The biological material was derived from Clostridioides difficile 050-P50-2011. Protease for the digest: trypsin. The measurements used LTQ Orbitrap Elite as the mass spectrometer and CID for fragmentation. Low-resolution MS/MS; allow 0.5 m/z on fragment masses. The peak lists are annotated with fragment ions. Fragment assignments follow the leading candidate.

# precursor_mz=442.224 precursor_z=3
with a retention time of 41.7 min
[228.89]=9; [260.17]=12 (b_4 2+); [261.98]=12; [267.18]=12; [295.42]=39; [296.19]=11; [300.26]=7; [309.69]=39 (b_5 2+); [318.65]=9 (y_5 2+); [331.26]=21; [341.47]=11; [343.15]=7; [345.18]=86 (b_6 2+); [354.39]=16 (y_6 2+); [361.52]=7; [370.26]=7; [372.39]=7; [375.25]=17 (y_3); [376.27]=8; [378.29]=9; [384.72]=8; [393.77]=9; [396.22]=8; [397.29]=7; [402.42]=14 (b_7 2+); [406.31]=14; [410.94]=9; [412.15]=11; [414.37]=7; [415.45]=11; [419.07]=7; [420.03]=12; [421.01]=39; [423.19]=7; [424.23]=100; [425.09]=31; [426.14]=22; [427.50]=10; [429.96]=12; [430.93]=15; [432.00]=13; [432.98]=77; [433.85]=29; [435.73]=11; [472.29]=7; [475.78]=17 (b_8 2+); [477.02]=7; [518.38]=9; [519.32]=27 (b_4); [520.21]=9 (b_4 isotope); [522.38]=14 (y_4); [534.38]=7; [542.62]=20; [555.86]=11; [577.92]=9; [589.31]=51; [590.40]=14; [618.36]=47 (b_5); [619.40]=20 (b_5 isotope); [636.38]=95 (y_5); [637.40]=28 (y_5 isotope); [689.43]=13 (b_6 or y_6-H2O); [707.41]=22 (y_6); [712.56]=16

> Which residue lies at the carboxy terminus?
Lysine, K.

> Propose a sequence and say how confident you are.
KNEM[Oxidation]VANFLDK [99%]

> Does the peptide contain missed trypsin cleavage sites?
1 left uncut: after K1.